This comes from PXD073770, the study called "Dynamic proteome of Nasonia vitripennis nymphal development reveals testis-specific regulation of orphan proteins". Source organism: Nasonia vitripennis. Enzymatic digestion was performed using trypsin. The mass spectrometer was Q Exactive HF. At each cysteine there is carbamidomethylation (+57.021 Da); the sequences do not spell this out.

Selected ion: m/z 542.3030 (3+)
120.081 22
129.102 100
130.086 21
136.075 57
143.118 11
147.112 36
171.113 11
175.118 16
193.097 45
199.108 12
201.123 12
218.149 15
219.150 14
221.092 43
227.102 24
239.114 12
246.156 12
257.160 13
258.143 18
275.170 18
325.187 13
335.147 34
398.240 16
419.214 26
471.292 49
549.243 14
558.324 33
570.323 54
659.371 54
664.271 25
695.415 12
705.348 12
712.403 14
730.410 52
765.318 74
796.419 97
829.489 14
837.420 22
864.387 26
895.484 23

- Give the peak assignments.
  147.112: y1 +K, 275.170: y2 +Q, 471.292: y4 +PV, 558.324: y5 +S, 659.371: y6 +T, 730.410: y7 +A, 570.323: b5, 796.419: b7 +PE, 895.484: b8 +V, 129.102: y1-H2O, 130.086: y1-NH3, 257.160: y2-H2O, 258.143: y2-NH3, 712.403: y7-H2O, 325.187: b6-H2O++, 143.118: VA-CO internal, 171.113: VA internal, 199.108: EP-CO internal, 227.102: EP internal

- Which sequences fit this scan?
  KLQAEPEVATSPVQK
Confidence: 99%

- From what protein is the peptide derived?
  Histone chaperone domain-containing protein (100679697, A0A7M7IXE8), residues 492 to 506.

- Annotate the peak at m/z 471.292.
  The annotation at m/z 471.292 is y4, which stands for the last 4 residues (PVQK), charge 1+.

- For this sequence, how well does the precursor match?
  Expected m/z 542.3017; deviation +2.4 ppm.

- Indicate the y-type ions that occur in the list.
  y1, y2, y4, y5, y6 and y7.